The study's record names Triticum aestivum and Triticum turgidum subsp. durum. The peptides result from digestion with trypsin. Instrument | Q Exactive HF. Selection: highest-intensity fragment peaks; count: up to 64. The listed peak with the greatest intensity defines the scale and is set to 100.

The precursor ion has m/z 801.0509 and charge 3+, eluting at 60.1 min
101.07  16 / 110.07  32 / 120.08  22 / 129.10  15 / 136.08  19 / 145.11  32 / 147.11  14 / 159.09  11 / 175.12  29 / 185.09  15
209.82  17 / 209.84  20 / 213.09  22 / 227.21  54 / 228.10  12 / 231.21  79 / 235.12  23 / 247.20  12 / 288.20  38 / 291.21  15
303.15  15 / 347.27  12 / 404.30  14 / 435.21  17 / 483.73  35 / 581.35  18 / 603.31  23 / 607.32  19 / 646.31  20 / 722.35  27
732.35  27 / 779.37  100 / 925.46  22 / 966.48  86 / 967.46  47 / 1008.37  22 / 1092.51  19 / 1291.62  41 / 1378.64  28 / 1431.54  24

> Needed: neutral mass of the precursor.
Multiplying (m/z − 1.00728) by 3 gives a neutral mass of 2400.131 Da.

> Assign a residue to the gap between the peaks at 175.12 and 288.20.
With a residue mass of 113.08, leucine or isoleucine (L/I) matches the gap of 113.08.

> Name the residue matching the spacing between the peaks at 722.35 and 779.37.
Gap 57.02: glycine (G), residue mass 57.02.

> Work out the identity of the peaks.
y1 +R = 175.12, y2 +I = 288.20, y5 +ADE = 603.31, y6 +E = 732.35, y7++ +H = 435.21, y8 +P = 966.48, y8++ = 483.73, y11 +PDL = 1291.62, y11++ = 646.31, y12 +S = 1378.64, b4 = 607.32, b5 +D = 722.35, b6 +G = 779.37, b9-H2O = 1092.51, int. SP = 185.09, int. PD = 213.09, int. PH = 235.12, H immonium = 110.07, F immonium = 120.08, intact tag = 145.11

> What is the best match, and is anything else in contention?
[+144.1021]-FLSDDGPFSPDLPHEADEIR (confidence 0.99)

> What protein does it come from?
Probable Ufm1-specific protease (TRITD_7Av1G182930, A0A9R0ZHS9, Triticum turgidum), residues 55 to 74 (not unique: other genes encoding it, 6).

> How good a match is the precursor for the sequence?
Calculation gives m/z 801.0525, hence an error of -1.9 ppm.